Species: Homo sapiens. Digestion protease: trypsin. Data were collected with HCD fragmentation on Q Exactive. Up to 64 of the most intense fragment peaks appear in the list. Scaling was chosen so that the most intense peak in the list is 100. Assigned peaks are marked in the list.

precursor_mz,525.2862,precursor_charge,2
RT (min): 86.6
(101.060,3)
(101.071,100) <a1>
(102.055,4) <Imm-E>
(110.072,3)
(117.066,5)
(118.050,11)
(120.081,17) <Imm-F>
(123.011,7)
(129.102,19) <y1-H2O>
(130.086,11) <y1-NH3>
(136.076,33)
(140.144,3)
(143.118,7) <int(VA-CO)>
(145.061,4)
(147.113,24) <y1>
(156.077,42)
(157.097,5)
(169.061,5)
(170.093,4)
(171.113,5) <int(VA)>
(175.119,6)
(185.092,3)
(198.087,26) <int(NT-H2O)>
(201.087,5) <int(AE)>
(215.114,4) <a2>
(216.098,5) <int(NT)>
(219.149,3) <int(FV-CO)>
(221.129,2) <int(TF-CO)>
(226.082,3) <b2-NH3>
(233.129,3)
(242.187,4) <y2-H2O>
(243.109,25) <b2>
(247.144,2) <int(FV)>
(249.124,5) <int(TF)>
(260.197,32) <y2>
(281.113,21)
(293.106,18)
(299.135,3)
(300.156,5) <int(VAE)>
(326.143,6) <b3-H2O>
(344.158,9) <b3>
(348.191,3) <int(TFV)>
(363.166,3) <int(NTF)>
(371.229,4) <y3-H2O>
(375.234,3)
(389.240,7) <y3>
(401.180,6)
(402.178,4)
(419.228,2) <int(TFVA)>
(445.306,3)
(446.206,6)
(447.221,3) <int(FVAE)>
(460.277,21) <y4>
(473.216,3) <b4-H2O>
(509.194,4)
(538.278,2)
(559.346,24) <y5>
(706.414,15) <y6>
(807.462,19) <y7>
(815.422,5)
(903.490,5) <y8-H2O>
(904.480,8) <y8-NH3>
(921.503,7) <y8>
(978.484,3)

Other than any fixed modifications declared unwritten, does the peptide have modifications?
Yes, the peptide carries carbamidomethylation on the N-terminus.

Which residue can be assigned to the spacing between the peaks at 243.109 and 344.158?
It works out to 101.049, which fits threonine (T) (residue mass 101.048).

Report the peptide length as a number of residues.
Residues: 9.

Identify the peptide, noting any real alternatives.
1) (+57.02)-ANTFVAELK (85%)

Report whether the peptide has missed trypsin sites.
Zero.

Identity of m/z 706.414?
Ion y6 is the peak at m/z 706.414: the last 6 residues (FVAELK), charge 1+.

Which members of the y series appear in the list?
y1, y2, y3, y4, y5, y6, y7 and y8.